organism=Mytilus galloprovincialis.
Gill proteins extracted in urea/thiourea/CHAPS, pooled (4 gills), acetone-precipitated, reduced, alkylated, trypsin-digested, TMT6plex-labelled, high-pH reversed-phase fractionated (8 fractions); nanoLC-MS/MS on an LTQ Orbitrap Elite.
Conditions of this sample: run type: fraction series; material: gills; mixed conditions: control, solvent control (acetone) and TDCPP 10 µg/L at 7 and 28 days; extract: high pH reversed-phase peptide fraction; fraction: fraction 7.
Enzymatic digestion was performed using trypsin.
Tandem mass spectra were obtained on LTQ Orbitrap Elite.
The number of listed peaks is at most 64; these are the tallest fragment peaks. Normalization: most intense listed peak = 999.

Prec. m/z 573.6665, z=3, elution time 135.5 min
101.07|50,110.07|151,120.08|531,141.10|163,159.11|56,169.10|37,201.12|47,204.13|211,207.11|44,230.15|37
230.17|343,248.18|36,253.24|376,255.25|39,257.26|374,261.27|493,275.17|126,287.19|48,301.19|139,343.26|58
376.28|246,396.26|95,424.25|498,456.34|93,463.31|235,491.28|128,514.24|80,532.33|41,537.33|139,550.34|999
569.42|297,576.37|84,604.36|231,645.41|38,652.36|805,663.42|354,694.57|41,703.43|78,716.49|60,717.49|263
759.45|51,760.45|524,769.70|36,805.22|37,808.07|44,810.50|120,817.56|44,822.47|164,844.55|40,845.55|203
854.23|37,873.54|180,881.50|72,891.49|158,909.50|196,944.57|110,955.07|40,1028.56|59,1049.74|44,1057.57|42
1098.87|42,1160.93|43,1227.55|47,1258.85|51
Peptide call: (tmt)-GHLDIGSFISSK(tmt)
Estimated confidence: 0.99
Calculated monoisotopic mass: 1717.9769 Da; Error: +0.5 ppm; Matched intensity: 50%; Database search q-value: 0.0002; Neutral mass: 1717.978 Da; Order not fixed by the main ion series: I5-G6
Peaks accounted for:
550.34 y3
652.36 b4
120.08 F immonium
424.25 b2
663.42 y4
230.17 whole tag
376.28 y1
463.31 y2
909.50 b7
822.47 b6
891.49 b7-H2O
110.07 H immonium
537.33 b3
810.50 y5
396.26 a2
881.50 a7
287.19 b1
201.12 internal IS
532.33 y3-H2O
645.41 y4-H2O